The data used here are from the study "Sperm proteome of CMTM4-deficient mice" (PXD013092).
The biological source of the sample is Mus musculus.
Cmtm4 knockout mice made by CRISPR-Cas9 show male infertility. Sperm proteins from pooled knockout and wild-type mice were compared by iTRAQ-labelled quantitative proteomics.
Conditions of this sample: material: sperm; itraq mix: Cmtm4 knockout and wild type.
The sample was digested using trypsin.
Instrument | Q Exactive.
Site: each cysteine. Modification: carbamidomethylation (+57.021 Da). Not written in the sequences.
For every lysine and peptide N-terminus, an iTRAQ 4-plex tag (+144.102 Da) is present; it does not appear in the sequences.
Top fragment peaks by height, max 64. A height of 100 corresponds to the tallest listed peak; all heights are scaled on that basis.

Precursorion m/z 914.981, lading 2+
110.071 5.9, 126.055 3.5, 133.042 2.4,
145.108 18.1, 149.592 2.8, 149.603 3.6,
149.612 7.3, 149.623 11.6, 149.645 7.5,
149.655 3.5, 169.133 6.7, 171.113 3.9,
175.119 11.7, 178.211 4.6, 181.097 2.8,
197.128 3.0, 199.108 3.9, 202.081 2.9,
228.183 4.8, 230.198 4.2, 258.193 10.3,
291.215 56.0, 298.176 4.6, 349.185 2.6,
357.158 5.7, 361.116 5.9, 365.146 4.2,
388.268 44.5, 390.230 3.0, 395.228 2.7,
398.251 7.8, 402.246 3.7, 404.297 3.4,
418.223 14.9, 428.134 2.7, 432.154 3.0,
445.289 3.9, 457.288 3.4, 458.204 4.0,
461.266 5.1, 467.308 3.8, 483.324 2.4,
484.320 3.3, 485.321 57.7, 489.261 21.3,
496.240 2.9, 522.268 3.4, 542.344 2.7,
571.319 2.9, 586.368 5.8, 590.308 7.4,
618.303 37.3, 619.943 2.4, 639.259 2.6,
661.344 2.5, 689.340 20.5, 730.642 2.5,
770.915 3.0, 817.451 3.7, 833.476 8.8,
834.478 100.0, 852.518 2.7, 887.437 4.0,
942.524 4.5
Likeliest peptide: LCAEAPTPVCTPPK
Match confidence: 99%
Modifications: only the fixed ones; Chemical formula: C74[13C]6H133N19[15N]2O23S2; Monoisotopic mass: 1827.9467 Da; Cleavages seen: 10 of 13; Source protein: Expressed sequence BB014433 (BB014433, Q8C5R5); Taxon: Mus musculus; Order not fixed by the main ion series: P6-T7, P8-C10
Matched peaks:
| m/z | ion |
|---|---|
| 485.321 | y3 |
| 291.215 | y1 |
| 388.268 | y2 |
| 618.303 | b4 |
| 489.261 | b3 |
| 689.340 | b5 |
| 145.108 | intact tag |
| 418.223 | b2 |
| 258.193 | b1 |
| 590.308 | a4 |
| 169.133 | int PV-CO |
| 361.116 | int CAE |
| 586.368 | y4 |
| 357.158 | int PVC |
| 461.266 | a3 |
| 298.176 | int TPV |
| 942.524 | y7 |
| 230.198 | a1 |
| 887.437 | b7 |
| 458.204 | int TPVC |
| 199.108 | int PT |
| 171.113 | int PT-CO |
| 467.308 | y3-H2O |
| 390.230 | a2 |
| 432.154 | int CAEA |
| 197.128 | int PV |
| 181.097 | int PT-H2O |
| 395.228 | int PTPV |
| 661.344 | a5 |
| 133.042 | imm(C(cam)) |